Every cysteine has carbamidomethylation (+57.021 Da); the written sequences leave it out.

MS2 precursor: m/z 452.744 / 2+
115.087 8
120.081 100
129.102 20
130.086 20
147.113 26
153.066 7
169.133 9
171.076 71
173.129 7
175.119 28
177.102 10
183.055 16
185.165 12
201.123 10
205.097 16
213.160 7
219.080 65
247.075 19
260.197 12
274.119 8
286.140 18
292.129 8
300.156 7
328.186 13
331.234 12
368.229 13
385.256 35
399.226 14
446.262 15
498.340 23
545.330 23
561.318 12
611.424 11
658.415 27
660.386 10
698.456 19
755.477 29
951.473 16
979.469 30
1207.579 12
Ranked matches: {"DMLVDALK": "99%"}
Modifications: none
Formula: C39H69N9O13S
Calculated monoisotopic mass: 903.4736 Da
Explained intensity: 36%
Neutral mass: 903.473 Da
Order not fixed by the main ion series: D1-M2
Marked peaks:
115.087 8 none
120.081 100 none
129.102 20 y_1-18
130.086 20 y_1-17
147.113 26 y_1
153.066 7 none
169.133 9 none
171.076 71 none
173.129 7 none
175.119 28 none
177.102 10 none
183.055 16 none
185.165 12 none
201.123 10 none
205.097 16 none
213.160 7 none
219.080 65 a_2
247.075 19 b_2
260.197 12 y_2
274.119 8 none
286.140 18 internal-VDA
292.129 8 none
300.156 7 internal-DAL
328.186 13 internal-LVD
331.234 12 y_3
368.229 13 none
385.256 35 none
399.226 14 internal-LVDA
446.262 15 y_4
498.340 23 none
545.330 23 y_5
561.318 12 none
611.424 11 none
658.415 27 y_6
660.386 10 none
698.456 19 none
755.477 29 none
951.473 16 none
979.469 30 none
1207.579 12 none

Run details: Species in the dataset: Spodoptera frugiperda and Trichoplusia ni. Enzyme: trypsin. Processing: isotope clusters collapsed and converted to charge 1; other peaks left as measured.